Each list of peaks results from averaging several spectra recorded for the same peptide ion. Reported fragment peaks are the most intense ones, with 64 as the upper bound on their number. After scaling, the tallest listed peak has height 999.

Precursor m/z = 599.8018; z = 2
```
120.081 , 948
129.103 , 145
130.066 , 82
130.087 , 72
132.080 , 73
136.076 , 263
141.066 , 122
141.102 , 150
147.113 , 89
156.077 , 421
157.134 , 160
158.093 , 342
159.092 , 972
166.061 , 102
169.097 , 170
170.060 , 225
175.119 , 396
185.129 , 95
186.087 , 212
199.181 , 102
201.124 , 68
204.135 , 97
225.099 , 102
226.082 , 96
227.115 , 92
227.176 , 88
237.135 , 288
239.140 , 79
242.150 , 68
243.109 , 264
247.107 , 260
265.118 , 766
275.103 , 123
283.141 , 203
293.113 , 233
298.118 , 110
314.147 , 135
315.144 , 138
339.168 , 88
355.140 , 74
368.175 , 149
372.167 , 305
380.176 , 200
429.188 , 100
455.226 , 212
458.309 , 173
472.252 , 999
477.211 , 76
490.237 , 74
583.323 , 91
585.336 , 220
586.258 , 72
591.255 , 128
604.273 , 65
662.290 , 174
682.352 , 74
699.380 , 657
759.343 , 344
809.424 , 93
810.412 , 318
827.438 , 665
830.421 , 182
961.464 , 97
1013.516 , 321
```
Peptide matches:
  NAWQNIPAER: 0.99
PTMs: none | Formula: C52H79N17O16 | Explained intensity: 47% | Source protein: Cyclic di-GMP binding protein BcsE (bcsE, P37657) | Protein's organism: Escherichia coli | Order not fixed by the main ion series: N1-A2, P7-E9
Assigned peaks:
141.102  int PA-CO
158.093  a2
159.092  imm(W)
169.097  int PA
175.119  y1
186.087  b2
243.109  int QN
315.144  int WQ
355.140  b3-NH3
372.167  b3
429.188  int WQN
455.226  y4-NH3
472.252  y4
585.336  y5
682.352  y6-NH3
699.380  y6
809.424  y7-H2O
810.412  y7-NH3
827.438  y7
1013.516  y8

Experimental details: Species: Escherichia coli. The experiment used HCD for fragmentation.